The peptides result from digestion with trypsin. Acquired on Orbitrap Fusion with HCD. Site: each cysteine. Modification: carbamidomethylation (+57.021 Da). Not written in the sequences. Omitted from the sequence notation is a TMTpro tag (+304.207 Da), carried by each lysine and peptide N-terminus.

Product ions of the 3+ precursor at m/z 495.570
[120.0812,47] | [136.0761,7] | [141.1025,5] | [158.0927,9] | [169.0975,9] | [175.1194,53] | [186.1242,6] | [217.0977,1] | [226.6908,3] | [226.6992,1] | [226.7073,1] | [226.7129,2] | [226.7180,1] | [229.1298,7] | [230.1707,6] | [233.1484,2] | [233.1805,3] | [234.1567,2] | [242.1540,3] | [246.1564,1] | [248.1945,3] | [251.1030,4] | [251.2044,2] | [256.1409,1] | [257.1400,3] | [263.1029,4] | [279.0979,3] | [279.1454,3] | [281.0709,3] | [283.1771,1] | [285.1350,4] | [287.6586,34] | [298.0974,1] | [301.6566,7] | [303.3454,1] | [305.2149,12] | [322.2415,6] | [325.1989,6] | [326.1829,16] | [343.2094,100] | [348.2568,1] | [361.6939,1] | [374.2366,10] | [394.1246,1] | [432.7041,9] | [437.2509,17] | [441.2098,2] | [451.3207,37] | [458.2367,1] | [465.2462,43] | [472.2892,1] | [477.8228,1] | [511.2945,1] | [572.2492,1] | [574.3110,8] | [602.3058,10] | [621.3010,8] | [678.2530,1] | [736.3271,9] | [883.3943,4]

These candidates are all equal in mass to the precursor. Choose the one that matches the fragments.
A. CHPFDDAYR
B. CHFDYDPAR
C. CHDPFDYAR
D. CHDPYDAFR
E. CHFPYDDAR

B
Matched b and y ion counts: 5 for A, 11 for B, 6 for C, 5 for D and 7 for E.

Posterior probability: 99%
Fragment ions:
- immonium F, 120.0812
- immonium Y, 136.0761
- internal-PA-CO, 141.1025
- y1-NH3, 158.0927
- internal-PA, 169.0975
- y1, 175.1194
- y2-NH3, 229.1298
- y2, 246.1564
- internal-DY-CO, 251.1030
- internal-HF-CO, 257.1400
- internal-FD, 263.1029
- internal-DY, 279.0979
- internal-HF, 285.1350
- b2++, 301.6566
- whole tag, 305.2149
- y3-H2O, 325.1989
- y3-NH3, 326.1829
- y3, 343.2094
- internal-DYD, 394.1246
- b4++, 432.7041
- a1, 437.2509
- y4-NH3, 441.2098
- y4, 458.2367
- b1, 465.2462
- a2, 574.3110
- b2, 602.3058
- y5, 621.3010
- y6, 736.3271
- y7, 883.3943